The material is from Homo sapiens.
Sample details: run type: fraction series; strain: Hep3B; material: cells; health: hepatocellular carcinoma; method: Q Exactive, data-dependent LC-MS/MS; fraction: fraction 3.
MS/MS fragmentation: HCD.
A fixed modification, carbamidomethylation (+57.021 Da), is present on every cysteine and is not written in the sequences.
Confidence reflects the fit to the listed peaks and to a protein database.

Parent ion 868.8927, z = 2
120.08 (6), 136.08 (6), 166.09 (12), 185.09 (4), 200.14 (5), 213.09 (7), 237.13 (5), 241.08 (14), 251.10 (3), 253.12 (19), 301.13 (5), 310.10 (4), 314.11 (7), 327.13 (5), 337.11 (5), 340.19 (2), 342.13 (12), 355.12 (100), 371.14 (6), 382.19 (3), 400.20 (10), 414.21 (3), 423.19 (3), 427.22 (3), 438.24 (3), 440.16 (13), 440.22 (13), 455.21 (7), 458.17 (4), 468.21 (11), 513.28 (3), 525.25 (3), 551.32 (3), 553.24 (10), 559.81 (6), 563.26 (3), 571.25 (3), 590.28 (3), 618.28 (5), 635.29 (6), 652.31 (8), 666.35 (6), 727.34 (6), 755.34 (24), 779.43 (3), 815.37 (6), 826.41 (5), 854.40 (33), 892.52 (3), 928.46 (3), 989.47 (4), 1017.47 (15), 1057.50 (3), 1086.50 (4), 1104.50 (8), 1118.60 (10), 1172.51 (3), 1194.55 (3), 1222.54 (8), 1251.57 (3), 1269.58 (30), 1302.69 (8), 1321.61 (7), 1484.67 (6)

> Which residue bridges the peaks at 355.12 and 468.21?
The gap amounts to 113.09; the matching residue is leucine or isoleucine (L/I) at residue mass 113.08.

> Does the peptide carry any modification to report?
Yes, the peptide is modified: cyclisation to pyroglutamate on the N-terminus.

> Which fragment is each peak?
immonium F (120.08), immonium Y (136.08), y1+ (166.09), a2+ (213.09), int HV (237.13), b2+ (241.08), int YS (251.10), y2+ (253.12), int YH (301.13), a3+ (327.13), b3-H2O+ (337.11), int PDE (342.13), b3+ (355.12), int YHV (400.20), int IYH (414.21), a4+ (440.22), int LPDE (455.21), b4+ (468.21), int IYHV (513.28), int YHVY (563.26), int PDEIY (618.28), y10++ (635.29), y5+ (652.31), int PDEIYH (755.34), y6+ (815.37), y7+ (928.46), y8+ (1057.50), a10+ (1194.55), b10+ (1222.54), y10-H2O+ (1251.57), y10+ (1269.58), b11+ (1321.61), b12+ (1484.67)

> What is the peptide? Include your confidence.
  (-17.03)-QENLPDEIYHVYSF	confident

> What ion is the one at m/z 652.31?
m/z 652.31 is y5+: the last 5 residues (HVYSF), charge 1+.

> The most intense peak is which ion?
m/z 355.12 is identified as b3+, representing the first 3 residues (QEN), charge 1+.